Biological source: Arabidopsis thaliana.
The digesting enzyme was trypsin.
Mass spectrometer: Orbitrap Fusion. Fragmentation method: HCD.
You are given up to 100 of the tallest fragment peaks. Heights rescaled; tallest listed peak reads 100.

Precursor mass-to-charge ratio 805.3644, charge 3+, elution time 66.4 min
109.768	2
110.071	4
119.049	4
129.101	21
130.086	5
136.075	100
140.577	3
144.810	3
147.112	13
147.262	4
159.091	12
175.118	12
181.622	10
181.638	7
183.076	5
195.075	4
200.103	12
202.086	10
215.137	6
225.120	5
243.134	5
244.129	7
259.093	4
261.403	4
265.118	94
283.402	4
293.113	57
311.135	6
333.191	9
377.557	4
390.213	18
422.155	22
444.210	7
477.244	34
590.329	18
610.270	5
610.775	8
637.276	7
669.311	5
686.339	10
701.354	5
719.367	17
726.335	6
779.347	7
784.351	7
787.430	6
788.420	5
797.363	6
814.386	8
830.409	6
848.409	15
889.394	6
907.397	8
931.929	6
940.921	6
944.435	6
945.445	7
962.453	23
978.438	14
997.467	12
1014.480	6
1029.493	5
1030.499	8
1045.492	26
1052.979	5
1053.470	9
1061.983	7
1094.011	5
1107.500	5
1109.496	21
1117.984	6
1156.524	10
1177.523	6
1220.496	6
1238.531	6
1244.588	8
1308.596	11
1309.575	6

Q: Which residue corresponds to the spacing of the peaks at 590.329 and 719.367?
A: The gap comes to 129.038. The residue that fits is glutamate (E), residue mass 129.043.

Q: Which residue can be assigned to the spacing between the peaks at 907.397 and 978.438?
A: Taking the difference yields 71.041, in agreement with alanine (A), residue mass 71.037.

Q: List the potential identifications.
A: YEELDKEAQAQM(+15.99)NEELSGWK (high, 99%)

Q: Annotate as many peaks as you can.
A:
136.075  imm. Y
265.118  a2
293.113  b2
477.244  y4
1045.492  y9-CH4SO
962.453  y8
422.155  b3
1109.496  y9
129.101  y1-H2O
390.213  y3
590.329  y5
719.367  y6
848.409  y7
978.438  b8
147.112  y1
159.091  imm. W
200.103  int(AQ)
1308.596  y11
333.191  y2
1244.588  y11-CH4SO
907.397  b7
610.775  y10-NH3 2+
444.210  int(DKEA)
244.129  int(DK)
945.445  y8-NH3
889.394  b7-H2O
1177.523  b10
944.435  y8-H2O
215.137  int(EL-CO)
830.409  y7-H2O
130.086  y1-NH3
610.270  y10-H2O 2+
701.354  y6-H2O
1052.979  y18-NH3 2+
225.120  int(EL-H2O)
243.134  int(EL)
259.093  int(EE)

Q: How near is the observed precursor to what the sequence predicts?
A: Computed m/z 805.3654, giving -1.2 ppm error.